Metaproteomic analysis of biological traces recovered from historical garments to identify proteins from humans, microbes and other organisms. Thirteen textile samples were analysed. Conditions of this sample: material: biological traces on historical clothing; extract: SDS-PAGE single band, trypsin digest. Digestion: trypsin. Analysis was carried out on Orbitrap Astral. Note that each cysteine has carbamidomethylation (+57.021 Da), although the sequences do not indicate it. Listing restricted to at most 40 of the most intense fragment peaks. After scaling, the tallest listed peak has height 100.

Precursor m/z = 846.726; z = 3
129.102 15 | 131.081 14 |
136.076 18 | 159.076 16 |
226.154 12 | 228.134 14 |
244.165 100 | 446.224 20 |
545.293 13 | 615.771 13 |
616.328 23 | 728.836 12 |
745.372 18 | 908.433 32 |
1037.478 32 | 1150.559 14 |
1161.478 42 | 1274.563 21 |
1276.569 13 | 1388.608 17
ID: SALNSADHSYDLNIEYEAVSDPK
Match confidence: very high
Chemical formula: C109H164N28O42 | Intensity explained: 92% | Bond coverage: 11 of 22 | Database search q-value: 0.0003 | Neutral mass: 2537.156 Da | Stretches of unproven order: S1-A2, L3-D11, S20-D21, P22-K23
Fragment ions:
244.165 y2 +PK
446.224 y4 +SD
545.293 y5 +V
616.328 y6 +A
745.372 y7 +E
908.433 y8 +Y
1037.478 y9 +E
1150.559 y10 +I
159.076 b2 +SA
1161.478 b11
1274.563 b12 +L
1388.608 b13 +N
129.102 y1-H2O
226.154 y2-H2O
131.081 a2
228.134 int(LN)
136.076 imm(Y)